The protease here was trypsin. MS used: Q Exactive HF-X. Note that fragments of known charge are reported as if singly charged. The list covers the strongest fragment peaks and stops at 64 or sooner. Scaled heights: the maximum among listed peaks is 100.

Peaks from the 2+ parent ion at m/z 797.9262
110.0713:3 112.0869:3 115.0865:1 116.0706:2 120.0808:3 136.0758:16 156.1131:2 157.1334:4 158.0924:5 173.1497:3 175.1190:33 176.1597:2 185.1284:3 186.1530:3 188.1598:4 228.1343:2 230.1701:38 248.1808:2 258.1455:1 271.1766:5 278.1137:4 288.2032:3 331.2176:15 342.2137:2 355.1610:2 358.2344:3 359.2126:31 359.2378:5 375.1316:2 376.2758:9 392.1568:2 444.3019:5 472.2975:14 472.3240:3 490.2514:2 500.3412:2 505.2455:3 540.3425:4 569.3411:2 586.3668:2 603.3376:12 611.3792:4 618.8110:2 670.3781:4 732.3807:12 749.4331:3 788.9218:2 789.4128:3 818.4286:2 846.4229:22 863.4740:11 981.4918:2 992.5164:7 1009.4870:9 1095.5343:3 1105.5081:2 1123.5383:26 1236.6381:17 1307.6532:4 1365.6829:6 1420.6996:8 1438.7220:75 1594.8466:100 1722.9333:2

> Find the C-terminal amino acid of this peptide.
That is arginine (R).

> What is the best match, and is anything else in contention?
(+229.16)-EIMENYNIALR
Match probability: 99%
Lower-ranked matches: none found

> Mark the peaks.
| m/z | ion |
|---|---|
| 112.0869 | Imm-R-NH3 |
| 136.0758 | Imm-Y |
| 157.1334 | int. IA-CO |
| 158.0924 | y_1-NH3+ |
| 175.1190 | y_1+ |
| 185.1284 | int. IA |
| 228.1343 | int. NI |
| 230.1701 | tag ion |
| 271.1766 | y_2-NH3+ |
| 278.1137 | int. NY |
| 288.2032 | y_2+ |
| 331.2176 | a_1+ |
| 342.2137 | y_3-NH3+ |
| 359.2126 | b_1+ |
| 359.2378 | y_3+ |
| 375.1316 | int. MEN |
| 392.1568 | int. NYN |
| 444.3019 | a_2+ |
| 472.2975 | b_2+ |
| 472.3240 | y_4+ |
| 569.3411 | y_5-NH3+ |
| 586.3668 | y_5+ |
| 603.3376 | b_3+ |
| 732.3807 | b_4+ |
| 749.4331 | y_6+ |
| 788.9218 | parent-H2O++ |
| 789.4128 | parent-NH3++ |
| 818.4286 | a_5+ |
| 846.4229 | b_5+ |
| 863.4740 | y_7+ |
| 981.4918 | a_6+ |
| 992.5164 | y_8+ |
| 1009.4870 | b_6+ |
| 1095.5343 | a_7+ |
| 1123.5383 | b_7+ |
| 1236.6381 | y_10+ |
| 1307.6532 | b_9+ |
| 1594.8466 | parent+ |

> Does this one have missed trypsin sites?
The peptide contains none.

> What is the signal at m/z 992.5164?
Ion y_8+ is the peak at m/z 992.5164: the last 8 residues (ENYNIALR), charge 1+.

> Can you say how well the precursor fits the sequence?
Calculated m/z: 797.9267; error: -0.6 ppm.